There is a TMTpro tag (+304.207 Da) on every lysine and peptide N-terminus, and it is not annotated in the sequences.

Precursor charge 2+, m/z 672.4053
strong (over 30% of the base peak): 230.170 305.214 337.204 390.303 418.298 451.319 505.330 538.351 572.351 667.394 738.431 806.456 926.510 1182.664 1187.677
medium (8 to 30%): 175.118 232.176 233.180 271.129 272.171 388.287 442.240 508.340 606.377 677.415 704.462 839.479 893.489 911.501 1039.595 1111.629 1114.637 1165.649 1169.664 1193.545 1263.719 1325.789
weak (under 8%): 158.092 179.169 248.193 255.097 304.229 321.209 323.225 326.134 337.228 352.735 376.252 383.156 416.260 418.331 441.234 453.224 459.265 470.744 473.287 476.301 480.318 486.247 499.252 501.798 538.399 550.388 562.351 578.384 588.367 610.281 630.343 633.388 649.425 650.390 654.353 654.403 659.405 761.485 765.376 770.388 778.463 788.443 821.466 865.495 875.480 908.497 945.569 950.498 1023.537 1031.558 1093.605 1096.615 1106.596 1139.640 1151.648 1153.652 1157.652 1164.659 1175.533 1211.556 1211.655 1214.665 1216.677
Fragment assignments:
mz,ion
305.214,whole tag
390.303,a1
418.298,b1
451.319,y1
505.330,b2
538.351,y2
578.384,a3
588.367,b3-H2O
606.377,b3
659.405,b4-H2O
667.394,y3
677.415,b4
738.431,y4
778.463,a5
788.443,b5-H2O
806.456,b5
821.466,y5-H2O
839.479,y5
865.495,a6
875.480,b6-H2O
893.489,b6
908.497,y6-H2O
926.510,y6
Proposed peptides:
* LSTAESK, probability 99%
PTMs: only the fixed ones | Formula: C46[13C]14H104N10[15N]4O19 | Mass error: +0.5 ppm | Intensity explained: 42% | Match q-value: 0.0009 | Source protein: Angiopoietin-related protein 7 (Angptl7, Q8R1Q3) | Protein positions: 86-92 | Taxon: Mus musculus | Observed mass: 1342.796 Da | Order taken from the database: none

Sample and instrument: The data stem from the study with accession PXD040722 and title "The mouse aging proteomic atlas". Taxonomy: Mus musculus. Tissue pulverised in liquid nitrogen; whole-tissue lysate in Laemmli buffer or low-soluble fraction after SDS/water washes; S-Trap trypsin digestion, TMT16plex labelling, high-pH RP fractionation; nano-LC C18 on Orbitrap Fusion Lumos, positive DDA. Recorded for this sample: strain: C57BL/6J; genotype: wild type; mixed in run: ages 6, 15, 24 and 30 months. Digestion enzyme: trypsin. Mass spectrometer used: Orbitrap Fusion Lumos.